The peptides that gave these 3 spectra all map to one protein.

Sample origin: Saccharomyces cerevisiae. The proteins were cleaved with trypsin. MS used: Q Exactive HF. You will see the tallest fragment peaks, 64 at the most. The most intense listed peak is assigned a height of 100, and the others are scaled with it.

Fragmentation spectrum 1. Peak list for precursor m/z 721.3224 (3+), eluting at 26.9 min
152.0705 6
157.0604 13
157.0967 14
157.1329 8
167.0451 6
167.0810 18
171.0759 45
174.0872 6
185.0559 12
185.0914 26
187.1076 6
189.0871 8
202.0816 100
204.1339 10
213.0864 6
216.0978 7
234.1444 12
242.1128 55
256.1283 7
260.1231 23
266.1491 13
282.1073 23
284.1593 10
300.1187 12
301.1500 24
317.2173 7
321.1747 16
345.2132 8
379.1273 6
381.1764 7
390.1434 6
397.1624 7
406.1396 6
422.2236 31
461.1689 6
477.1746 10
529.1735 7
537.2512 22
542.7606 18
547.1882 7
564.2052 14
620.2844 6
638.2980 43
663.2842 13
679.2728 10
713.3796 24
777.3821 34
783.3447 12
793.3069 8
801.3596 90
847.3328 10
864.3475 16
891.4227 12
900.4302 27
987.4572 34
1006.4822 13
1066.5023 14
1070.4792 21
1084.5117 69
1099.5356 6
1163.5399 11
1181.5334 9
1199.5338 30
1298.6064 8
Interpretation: SNVSSGM[Oxidation]NAVDPSVYTDTSSK (almost certain, 99%)
Fragment ions: [(157.0967, "PS-CO internal"), (167.0810, "PS-H2O internal"), (171.0759, "TS-H2O internal"), (174.0872, "a2"), (185.0559, "b2-NH3"), (185.0914, "PS internal"), (187.1076, "VS internal"), (189.0871, "TS internal"), (202.0816, "b2"), (213.0864, "DP internal"), (234.1444, "y2"), (260.1231, "y5-H2O 2+"), (266.1491, "PSV-H2O internal"), (282.1073, "DPS-H2O internal"), (284.1593, "PSV internal"), (300.1187, "DPS internal"), (301.1500, "b3"), (321.1747, "y3"), (379.1273, "SSGM[Oxidation] internal"), (390.1434, "GM[Oxidation]NA internal"), (406.1396, "SGM[Oxidation]N internal"), (422.2236, "y4"), (537.2512, "y5"), (542.7606, "y10 2+"), (620.2844, "y6-H2O"), (638.2980, "y6"), (679.2728, "b7"), (783.3447, "y7-H2O"), (793.3069, "b8"), (801.3596, "y7"), (864.3475, "b9"), (900.4302, "y8"), (987.4572, "y9"), (1066.5023, "y10-H2O"), (1084.5117, "y10"), (1181.5334, "y11-H2O"), (1199.5338, "y11"), (1298.6064, "y12")]

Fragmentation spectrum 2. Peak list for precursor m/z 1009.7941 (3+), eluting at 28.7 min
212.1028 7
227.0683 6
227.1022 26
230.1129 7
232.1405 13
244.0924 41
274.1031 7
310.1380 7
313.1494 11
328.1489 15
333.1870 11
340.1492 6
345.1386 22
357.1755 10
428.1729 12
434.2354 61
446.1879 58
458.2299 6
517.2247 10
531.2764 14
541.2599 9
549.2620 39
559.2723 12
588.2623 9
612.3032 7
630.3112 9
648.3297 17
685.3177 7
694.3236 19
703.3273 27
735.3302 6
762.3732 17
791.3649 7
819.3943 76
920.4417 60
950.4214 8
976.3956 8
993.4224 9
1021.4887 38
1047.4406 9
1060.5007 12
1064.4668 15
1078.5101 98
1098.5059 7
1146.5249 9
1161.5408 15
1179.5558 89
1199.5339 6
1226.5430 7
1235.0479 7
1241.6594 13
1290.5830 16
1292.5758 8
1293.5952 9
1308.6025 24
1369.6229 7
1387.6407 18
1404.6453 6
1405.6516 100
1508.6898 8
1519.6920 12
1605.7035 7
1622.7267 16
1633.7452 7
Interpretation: TTQDIASDAKDFTNNPETGTTGNVDTTGR (almost certain, 99%)
Fragment ions: [(212.1028, "NP internal"), (227.1022, "PE internal"), (230.1129, "TQ internal"), (232.1405, "y2"), (244.0924, "QD internal"), (274.1031, "ASD internal"), (310.1380, "PET-H2O internal"), (313.1494, "b3-H2O"), (328.1489, "PET internal"), (333.1870, "y3"), (345.1386, "TQD internal"), (357.1755, "QDI internal"), (428.1729, "b4-H2O"), (434.2354, "y4"), (446.1879, "b4"), (531.2764, "a5"), (541.2599, "b5-H2O"), (549.2620, "y5"), (559.2723, "b5"), (612.3032, "b6-H2O"), (630.3112, "b6"), (648.3297, "y6"), (694.3236, "y14-H2O 2+"), (703.3273, "y14 2+"), (762.3732, "y7"), (819.3943, "y8"), (920.4417, "y9"), (1021.4887, "y10"), (1060.5007, "y11-H2O"), (1078.5101, "y11"), (1098.5059, "y21 2+"), (1146.5249, "b11"), (1161.5408, "y12-H2O"), (1179.5558, "y12"), (1199.5339, "y23 2+"), (1226.5430, "y24-NH3 2+"), (1235.0479, "y24 2+"), (1290.5830, "y13-H2O"), (1293.5952, "b12"), (1308.6025, "y13"), (1387.6407, "y14-H2O"), (1405.6516, "y14"), (1508.6898, "b14"), (1519.6920, "y15"), (1605.7035, "b15-NH3"), (1622.7267, "b15"), (1633.7452, "y16")]

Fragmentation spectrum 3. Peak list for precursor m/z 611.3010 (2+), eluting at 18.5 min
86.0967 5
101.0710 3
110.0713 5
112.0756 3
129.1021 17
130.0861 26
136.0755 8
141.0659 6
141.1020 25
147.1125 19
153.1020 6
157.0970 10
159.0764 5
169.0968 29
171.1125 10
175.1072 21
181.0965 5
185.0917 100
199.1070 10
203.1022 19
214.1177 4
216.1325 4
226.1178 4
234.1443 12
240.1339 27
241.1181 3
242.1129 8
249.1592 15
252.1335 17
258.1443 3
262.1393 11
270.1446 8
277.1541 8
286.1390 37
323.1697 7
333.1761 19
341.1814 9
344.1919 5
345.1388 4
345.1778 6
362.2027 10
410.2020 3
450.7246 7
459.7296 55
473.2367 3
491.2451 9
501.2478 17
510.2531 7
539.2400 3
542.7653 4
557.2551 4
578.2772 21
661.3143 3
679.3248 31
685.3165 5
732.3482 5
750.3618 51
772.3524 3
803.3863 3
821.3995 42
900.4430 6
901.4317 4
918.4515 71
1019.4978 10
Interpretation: TTTPAATSEQSK (almost certain, 99%)
Fragment ions: [(101.0710, "imm. Q"), (129.1021, "y1-H2O"), (130.0861, "y1-NH3"), (141.1020, "PA-CO internal"), (147.1125, "y1"), (169.0968, "PA internal"), (171.1125, "TP-CO internal"), (175.1072, "a2"), (181.0965, "TP-H2O internal"), (185.0917, "b2-H2O"), (199.1070, "TP internal"), (203.1022, "b2"), (216.1325, "y2-H2O"), (234.1443, "y2"), (240.1339, "PAA internal"), (252.1335, "TPA-H2O internal"), (270.1446, "TPA internal"), (286.1390, "b3-H2O"), (341.1814, "TPAA internal"), (344.1919, "y3-H2O"), (345.1388, "SEQ internal"), (345.1778, "y3-NH3"), (362.2027, "y3"), (450.7246, "y9-H2O 2+"), (459.7296, "y9 2+"), (473.2367, "y4-H2O"), (491.2451, "y4"), (501.2478, "y10-H2O 2+"), (510.2531, "y10 2+"), (557.2551, "PAATSE internal"), (578.2772, "y5"), (661.3143, "y6-H2O"), (679.3248, "y6"), (732.3482, "y7-H2O"), (750.3618, "y7"), (803.3863, "y8-H2O"), (821.3995, "y8"), (900.4430, "y9-H2O"), (901.4317, "y9-NH3"), (918.4515, "y9"), (1019.4978, "y10")]

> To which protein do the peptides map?
Protein HBT1 (HBT1, Q07653).

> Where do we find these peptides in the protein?
TTTPAATSEQSK (131-142), SNVSSGMNAVDPSVYTDTSSK (335-355), TTQDIASDAKDFTNNPETGTTGNVDTTGR (731-759).

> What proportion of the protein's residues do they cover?
62 of its 1046 residues (6%).